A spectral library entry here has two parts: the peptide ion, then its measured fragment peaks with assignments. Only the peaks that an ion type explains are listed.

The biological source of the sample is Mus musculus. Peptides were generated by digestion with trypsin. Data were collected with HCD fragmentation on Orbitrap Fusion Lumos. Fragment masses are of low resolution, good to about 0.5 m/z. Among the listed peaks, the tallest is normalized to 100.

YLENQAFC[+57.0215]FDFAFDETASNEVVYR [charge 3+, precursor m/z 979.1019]
120.0   78 immonium F, 136.0   11 immonium Y, 175.1   16 y1, 277.0   11 b2,
338.1   38 y2, 437.2   24 y3, 536.3   23 y4, 648.2   9 b5,
715.8   12 y12++, 753.7   12 b12++, 779.3   37 y6, 818.4   15 b13-H2O++,
866.4   100 y7 or b7, 937.5   79 y8, 938.4   25 y8 13C, 1009.4   9 b8-NH3,
1038.4   17 y9, 1288.5   12 b10
Confidence: 99%

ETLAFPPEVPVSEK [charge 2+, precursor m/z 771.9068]
120.1   10 immonium F, 129.1   7 y1-H2O, 147.1   9 y1, 213.1   13 b2-H2O,
231.1   8 b2, 276.1   6 y2, 316.1   6 a3, 326.1   22 b3-H2O,
344.1   11 b3, 397.2   23 b4-H2O, 415.2   24 b4, 416.2   9 b4 13C,
491.3   28 y9++, 534.1   9 a5, 544.2   19 b5-H2O, 559.2   26 y5,
560.4   8 y5 13C, 562.2   12 b5, 640.3   5 y6-H2O, 658.5   6 y6,
659.5   10 b6, 762.7   17 precursor-H2O++, 884.4   9 y8, 981.5   100 y9,
982.5   52 y9 13C, 1128.6   5 y10
Confidence: 99%